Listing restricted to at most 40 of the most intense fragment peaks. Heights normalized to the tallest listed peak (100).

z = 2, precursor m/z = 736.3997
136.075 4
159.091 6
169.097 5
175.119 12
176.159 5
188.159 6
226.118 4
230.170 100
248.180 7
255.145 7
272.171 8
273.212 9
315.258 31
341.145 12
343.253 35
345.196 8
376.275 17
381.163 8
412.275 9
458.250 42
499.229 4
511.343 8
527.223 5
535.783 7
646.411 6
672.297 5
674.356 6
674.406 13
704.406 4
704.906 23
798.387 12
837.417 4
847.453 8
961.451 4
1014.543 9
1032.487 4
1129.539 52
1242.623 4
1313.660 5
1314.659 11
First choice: (tmt)-LPAYPQDWPR
Estimated probability: 0.99
Modified residues: a TMT 6/10/11-plex tag on the N-terminus
Chemical formula: C67[13C]4H103N16[15N]O17
Mass error: +1.8 ppm
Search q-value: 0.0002
Protein: Cyclophilin 40, isoform A (Cyp40, Q9VT21)
Position in protein: 201-210
Residues the ladder does not order: P5-D7
Assigned peaks:
175.119,y_1+
272.171,y_2+
458.250,y_3+
798.387,y_6+
961.451,y_7+
1032.487,y_8+
1129.539,y_9+
343.253,b_1+
511.343,b_3+
674.406,b_4+
1014.543,b_7+
255.145,y_2-NH3+
315.258,a_1+
646.411,a_4+
169.097,PA internal
226.118,PQ internal
341.145,PQD internal
527.223,PQDW internal
672.297,PAYPQD internal
136.075,Y immonium
159.091,W immonium
230.170,cleaved tag

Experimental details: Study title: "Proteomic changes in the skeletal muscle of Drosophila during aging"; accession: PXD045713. The analysed material came from Drosophila melanogaster. Recorded for this sample: run type: fraction series; strain: w1118; material: thorax (skeletal muscle), male; mixed conditions: age 1 week and 8 weeks; fraction: 1. Enzyme: trypsin. Fragmentation by HCD; spectra measured on Orbitrap Fusion.